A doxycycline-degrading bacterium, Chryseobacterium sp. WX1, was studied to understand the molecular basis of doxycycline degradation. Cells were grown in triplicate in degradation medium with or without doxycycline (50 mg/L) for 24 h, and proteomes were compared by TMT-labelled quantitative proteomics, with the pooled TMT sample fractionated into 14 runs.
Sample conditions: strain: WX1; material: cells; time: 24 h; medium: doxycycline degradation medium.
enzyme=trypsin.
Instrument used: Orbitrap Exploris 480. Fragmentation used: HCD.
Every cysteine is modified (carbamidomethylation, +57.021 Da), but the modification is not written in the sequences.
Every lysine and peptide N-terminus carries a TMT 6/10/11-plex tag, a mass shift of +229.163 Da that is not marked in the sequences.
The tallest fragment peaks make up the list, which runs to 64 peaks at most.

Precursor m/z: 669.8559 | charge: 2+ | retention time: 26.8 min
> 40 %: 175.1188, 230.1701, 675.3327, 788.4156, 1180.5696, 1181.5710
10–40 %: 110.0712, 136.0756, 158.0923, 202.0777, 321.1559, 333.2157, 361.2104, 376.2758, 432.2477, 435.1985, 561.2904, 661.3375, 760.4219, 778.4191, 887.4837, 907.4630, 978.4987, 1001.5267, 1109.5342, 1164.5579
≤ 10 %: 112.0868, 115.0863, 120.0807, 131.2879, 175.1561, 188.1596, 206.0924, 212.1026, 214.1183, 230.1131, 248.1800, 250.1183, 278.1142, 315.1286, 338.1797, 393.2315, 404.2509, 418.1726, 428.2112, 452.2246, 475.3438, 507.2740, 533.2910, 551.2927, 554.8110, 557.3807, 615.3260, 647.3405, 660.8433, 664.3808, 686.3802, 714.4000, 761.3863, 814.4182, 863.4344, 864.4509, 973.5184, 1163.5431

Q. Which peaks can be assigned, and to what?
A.
112.0868: Imm-R-NH3
136.0756: Imm-Y
158.0923: y1-NH3
175.1188: y1
214.1183: int VN
230.1701: tag ion
250.1183: int NY-CO
278.1142: int NY
315.1286: int AEN
321.1559: y2-NH3
333.2157: a1
338.1797: y2
361.2104: b1
404.2509: a2
428.2112: int AENI
432.2477: b2
435.1985: y3-NH3
452.2246: y3
533.2910: a3
551.2927: y4
561.2904: b3
647.3405: a4
660.8433: precursor-H2O²⁺
661.3375: precursor-NH3²⁺
664.3808: y5
675.3327: b4
760.4219: a5
761.3863: y6-NH3
778.4191: y6
788.4156: b5
887.4837: b6
907.4630: y7
978.4987: y8
1001.5267: b7

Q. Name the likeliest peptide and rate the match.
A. MAENIVNYR
Est. probability: 99%

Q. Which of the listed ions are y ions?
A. y1, y2, y3, y4, y5, y6, y7 and y8.

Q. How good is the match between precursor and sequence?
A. Against the calculated m/z of 669.8555, the error is +0.6 ppm.

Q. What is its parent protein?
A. RNA-binding transcriptional accessory protein (EG352_05060, A0AAD0YU47, Chryseobacterium indologenes), residues 502 to 510; the same sequence is also encoded elsewhere (other genes: 4).